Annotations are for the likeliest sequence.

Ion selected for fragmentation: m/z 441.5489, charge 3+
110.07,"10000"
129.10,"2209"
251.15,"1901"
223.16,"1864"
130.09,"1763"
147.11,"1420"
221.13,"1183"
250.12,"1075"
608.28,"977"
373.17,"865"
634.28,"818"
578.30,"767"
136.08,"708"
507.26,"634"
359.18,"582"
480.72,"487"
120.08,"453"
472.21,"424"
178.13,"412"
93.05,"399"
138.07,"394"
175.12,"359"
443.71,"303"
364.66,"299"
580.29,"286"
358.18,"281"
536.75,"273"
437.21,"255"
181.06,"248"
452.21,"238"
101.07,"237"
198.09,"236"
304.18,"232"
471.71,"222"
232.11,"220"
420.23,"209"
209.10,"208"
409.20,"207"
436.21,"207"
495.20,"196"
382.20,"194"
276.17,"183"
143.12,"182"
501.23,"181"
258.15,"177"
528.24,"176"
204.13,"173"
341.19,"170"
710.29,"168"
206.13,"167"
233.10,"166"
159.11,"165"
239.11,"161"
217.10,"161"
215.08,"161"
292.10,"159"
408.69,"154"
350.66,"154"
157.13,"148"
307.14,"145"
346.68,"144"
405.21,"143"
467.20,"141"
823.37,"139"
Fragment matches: {"110.07": "H immonium", "129.10": "y1-H2O", "130.09": "y1-NH3", "147.11": "y1", "209.10": "int(HA)", "217.10": "int(LC)", "223.16": "a2", "232.11": "y2-H2O", "233.10": "y2-NH3", "250.12": "y2", "251.15": "b2", "258.15": "int(SGL)", "304.18": "b3-H2O", "358.18": "y7++", "364.66": "b7-NH3++", "373.17": "b7++", "408.69": "b8++", "420.23": "y4", "437.21": "b4", "443.71": "y9++", "452.21": "b9++", "471.71": "b10-H2O++", "480.72": "b10++", "501.23": "y10++", "507.26": "y5", "528.24": "y11-NH3++", "536.75": "y11++", "578.30": "y6", "608.28": "b6"}
Proposed peptides: {"HLADGNHASGLCK": "99%"}
Elemental formula: C54H87N19O18S
Error: +3.9 ppm
Intensity explained: 73%
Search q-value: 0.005
Order taken from the database: H1-L2, G5-N6

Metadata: The digest was prepared with trypsin. The technique used to fragment the peptides was HCD.